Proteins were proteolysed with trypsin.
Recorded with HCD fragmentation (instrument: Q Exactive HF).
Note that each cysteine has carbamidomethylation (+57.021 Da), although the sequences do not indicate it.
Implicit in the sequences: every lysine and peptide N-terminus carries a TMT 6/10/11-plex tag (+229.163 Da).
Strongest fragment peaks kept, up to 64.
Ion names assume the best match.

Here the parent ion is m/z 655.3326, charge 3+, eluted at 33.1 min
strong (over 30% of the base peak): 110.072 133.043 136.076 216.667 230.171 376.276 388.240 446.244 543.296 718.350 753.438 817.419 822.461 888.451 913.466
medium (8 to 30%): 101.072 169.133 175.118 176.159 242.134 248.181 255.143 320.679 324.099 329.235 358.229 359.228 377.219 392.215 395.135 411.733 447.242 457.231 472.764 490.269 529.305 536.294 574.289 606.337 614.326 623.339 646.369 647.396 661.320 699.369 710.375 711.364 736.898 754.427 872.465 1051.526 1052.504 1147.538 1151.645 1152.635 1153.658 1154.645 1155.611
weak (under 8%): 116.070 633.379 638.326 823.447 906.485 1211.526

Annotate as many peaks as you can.
175.118 -> y1 +R, 574.289 -> y5, 661.320 -> y6 +S, 718.350 -> y7 +G, 817.419 -> y8 +V, 888.451 -> y9 +A, 1051.526 -> y10 +Y, 1211.526 -> y11 +C, 446.244 -> b2 +SE, 543.296 -> b3 +P, 753.438 -> b5 +PI, 913.466 -> b6 +C, 255.143 -> y2-NH3, 395.135 -> int. CYA, 101.072 -> imm(Q), 133.043 -> imm(C(cam)), 136.076 -> imm(Y), 230.171 -> cleaved tag

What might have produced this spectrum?
SEPPICYAVGSQSSPR, 0.99

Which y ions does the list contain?
y1, y5, y6, y7, y8, y9, y10 and y11.

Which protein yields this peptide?
Rho guanine nucleotide exchange factor 28 (Arhgef28, P0C6P5), residues 492 to 507.

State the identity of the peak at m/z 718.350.
m/z 718.350, ion y7, the last 7 residues (GSQSSPR), charge 1+.